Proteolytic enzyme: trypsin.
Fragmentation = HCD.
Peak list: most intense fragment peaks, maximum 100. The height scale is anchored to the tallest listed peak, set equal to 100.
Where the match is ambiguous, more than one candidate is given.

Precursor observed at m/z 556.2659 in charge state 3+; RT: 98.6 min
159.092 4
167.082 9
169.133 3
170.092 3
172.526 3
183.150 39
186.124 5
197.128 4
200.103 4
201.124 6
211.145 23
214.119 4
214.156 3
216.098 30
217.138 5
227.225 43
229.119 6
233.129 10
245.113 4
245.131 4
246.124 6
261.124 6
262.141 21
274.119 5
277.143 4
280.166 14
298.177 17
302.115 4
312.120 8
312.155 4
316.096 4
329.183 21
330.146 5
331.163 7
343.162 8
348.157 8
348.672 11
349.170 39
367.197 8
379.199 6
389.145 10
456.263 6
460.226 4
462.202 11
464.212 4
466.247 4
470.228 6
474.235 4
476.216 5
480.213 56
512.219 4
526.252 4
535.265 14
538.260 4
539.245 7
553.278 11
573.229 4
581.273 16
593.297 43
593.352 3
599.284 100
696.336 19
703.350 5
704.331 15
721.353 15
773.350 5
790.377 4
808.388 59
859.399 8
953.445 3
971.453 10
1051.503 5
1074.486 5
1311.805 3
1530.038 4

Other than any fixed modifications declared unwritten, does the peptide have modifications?
No reportable modification.

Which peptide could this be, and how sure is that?
PLSWDPYSQIMSDK
Confidence: secure

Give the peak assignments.
599.284  b5
808.388  y7
480.213  y4
593.297  y5
183.150  a2
349.170  y3
216.098  int(SQ)
211.145  b2
329.183  int(SQI)
262.141  y2
696.336  b6
298.177  b3
581.273  b5-H2O
704.331  y6-NH3
721.353  y6
280.166  b3-H2O
462.202  y4-H2O
389.145  int(SWD)
971.453  y8
233.129  int(PY-CO)
859.399  b7
348.157  int(PYS)
331.163  y3-H2O
201.124  int(LS)
261.124  int(PY)
246.124  int(SW-CO)
703.350  y6-H2O
217.138  int(IM-CO)
330.146  int(PYS-H2O)
476.216  int(PYSQ)
274.119  int(SW)
1074.486  b9
460.226  int(SQIM)
466.247  b4-H2O
245.113  y2-NH3
159.092  Imm-W
790.377  y7-H2O
302.115  int(WD)
245.131  int(IM)
953.445  y8-H2O

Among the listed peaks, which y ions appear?
y2, y3, y4, y5, y6, y7 and y8.